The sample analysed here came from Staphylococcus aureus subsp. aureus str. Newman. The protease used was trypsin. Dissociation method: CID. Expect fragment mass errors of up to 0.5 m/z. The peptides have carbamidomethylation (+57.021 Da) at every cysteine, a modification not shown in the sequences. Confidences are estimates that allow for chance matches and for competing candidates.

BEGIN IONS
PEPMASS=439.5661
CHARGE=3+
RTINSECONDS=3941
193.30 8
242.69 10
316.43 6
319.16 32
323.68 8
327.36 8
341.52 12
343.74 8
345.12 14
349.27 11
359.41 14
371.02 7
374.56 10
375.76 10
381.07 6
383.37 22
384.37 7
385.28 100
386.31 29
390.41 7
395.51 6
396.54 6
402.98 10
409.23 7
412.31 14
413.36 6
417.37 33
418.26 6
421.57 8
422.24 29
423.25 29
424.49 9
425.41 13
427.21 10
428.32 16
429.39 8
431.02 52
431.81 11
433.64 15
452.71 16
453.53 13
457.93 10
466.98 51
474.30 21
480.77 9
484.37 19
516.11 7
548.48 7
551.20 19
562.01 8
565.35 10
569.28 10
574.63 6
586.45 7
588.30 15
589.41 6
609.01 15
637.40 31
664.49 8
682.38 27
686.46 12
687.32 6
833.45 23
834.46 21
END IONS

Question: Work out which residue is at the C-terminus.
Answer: Arginine, i.e. R.

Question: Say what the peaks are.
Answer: 385.28 y3 | 193.30 y3++ | 484.37 y4 | 316.43 y5++ | 381.07 y6++ | 551.20 y9++ | 345.12 b3 | 686.46 b6 | 343.74 b6++ | 833.45 b7 | 417.37 b7++ | 466.98 b8++ | 457.93 b8-H2O++ | 386.31 y3 iso1 | 687.32 b6 iso1

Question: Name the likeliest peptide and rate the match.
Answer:
1. TDKPDEFVPLR	98%